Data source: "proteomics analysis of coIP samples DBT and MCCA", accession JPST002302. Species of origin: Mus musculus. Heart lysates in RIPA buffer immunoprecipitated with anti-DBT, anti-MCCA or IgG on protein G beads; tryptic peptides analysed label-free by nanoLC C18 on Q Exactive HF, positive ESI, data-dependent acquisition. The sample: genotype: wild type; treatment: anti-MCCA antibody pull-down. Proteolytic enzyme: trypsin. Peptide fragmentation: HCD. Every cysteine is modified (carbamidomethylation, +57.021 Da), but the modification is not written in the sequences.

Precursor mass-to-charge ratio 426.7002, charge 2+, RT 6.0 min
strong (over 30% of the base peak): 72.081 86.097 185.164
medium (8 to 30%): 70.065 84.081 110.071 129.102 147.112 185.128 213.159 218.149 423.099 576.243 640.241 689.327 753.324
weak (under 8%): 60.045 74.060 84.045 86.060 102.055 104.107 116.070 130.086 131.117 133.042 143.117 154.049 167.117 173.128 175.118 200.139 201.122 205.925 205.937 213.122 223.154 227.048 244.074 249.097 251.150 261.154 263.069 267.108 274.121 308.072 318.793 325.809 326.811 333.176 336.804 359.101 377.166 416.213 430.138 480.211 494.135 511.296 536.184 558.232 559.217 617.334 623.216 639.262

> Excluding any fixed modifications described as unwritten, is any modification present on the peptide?
Yes. Mods: oxidation on M4.

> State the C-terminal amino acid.
The residue is lysine (K).

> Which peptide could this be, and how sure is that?
VLCM(ox)DAK
Probability correct: 99%

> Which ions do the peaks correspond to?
{"V immonium": 72.081, "K-NH3 immonium": 84.081, "L/I immonium": 86.097, "y(1)-H2O": 129.102, "y(1)-NH3": 130.086, "C(cam) immonium": 133.042, "y(1)": 147.112, "a(2)": 185.164, "y(2)-H2O": 200.139, "y(2)-NH3": 201.122, "b(2)": 213.159, "y(2)": 218.149, "internal-M(ox)D": 263.069, "internal-LC": 274.121, "internal-CM(ox)": 308.072, "y(3)": 333.176, "y(6)²⁺": 377.166, "y(4)-CH4SO": 416.213, "internal-CM(ox)D": 423.099, "y(4)": 480.211, "internal-CM(ox)DA": 494.135, "internal-LCM(ox)D": 536.184, "y(5)-CH4SO": 576.243, "y(5)-NH3": 623.216, "y(5)": 640.241, "y(6)-CH4SO": 689.327, "y(6)": 753.324}

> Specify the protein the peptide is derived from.
Succinate--CoA ligase [ADP-forming] subunit beta, mitochondrial (Sucla2, Q9Z2I9), residues 268 to 274.

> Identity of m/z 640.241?
m/z 640.241 = y(5); the last 5 residues (CMDAK), charge 1+.

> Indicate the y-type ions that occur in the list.
y1, y2, y3, y4, y5 and y6.

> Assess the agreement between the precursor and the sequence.
The m/z calculates to 426.7013, so the error is -2.7 ppm.